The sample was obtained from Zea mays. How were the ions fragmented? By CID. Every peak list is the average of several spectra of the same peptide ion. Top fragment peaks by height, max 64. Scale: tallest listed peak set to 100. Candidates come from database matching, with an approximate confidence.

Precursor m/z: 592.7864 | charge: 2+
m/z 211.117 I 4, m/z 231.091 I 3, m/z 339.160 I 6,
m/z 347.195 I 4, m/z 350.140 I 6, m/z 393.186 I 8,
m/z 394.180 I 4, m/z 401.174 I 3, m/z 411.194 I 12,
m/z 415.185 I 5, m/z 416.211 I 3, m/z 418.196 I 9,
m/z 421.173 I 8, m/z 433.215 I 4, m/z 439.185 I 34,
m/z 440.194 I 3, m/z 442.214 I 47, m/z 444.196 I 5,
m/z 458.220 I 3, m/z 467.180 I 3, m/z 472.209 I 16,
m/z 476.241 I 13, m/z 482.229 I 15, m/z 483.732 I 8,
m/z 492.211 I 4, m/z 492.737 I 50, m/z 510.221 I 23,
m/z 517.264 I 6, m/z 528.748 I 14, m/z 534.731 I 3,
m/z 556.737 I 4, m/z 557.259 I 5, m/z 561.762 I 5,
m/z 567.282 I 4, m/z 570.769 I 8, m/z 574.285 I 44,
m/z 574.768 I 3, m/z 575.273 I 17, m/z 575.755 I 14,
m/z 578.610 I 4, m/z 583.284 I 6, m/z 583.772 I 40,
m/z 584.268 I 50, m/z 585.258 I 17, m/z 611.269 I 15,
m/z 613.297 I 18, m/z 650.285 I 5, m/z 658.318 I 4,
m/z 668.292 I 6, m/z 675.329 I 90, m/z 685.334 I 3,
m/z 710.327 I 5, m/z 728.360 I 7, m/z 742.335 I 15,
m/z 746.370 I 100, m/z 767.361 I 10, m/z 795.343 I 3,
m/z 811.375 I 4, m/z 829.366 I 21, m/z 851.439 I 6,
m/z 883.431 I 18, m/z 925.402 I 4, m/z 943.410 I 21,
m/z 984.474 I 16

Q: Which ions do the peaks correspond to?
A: y4 = 418.196; y5 = 517.264; y6 = 574.285; y7 = 675.329; y8 = 746.370; y9 = 883.431; y9++ = 442.214; y10 = 984.474; y10++ = 492.737; y11++ = 557.259; b4 = 439.185; b5 = 510.221; b6 = 611.269; b7 = 668.292; b8 = 767.361; y4-NH3 = 401.174; y8-H2O = 728.360; y9-H2O++ = 433.215; y10-H2O++ = 483.732; b4-H2O = 421.173; b5-H2O = 492.211; b7-H2O = 650.285; a4 = 411.194; a5 = 482.229; precursor-H2O++ = 583.772; precursor-NH3++ = 584.268; ET internal = 231.091; b4 isotope = 440.194

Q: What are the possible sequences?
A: AETHATGVGADR
ID confidence: 99%

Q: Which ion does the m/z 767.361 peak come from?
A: The annotation at m/z 767.361 is b8, which stands for the first 8 residues (AETHATGV), charge 1+.

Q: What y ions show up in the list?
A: y4, y5, y6, y7, y8, y9, y10 and y11.

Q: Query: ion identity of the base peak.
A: The annotation at m/z 746.370 is y8, which stands for the last 8 residues (ATGVGADR), charge 1+.

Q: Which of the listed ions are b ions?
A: b4, b5, b6, b7 and b8.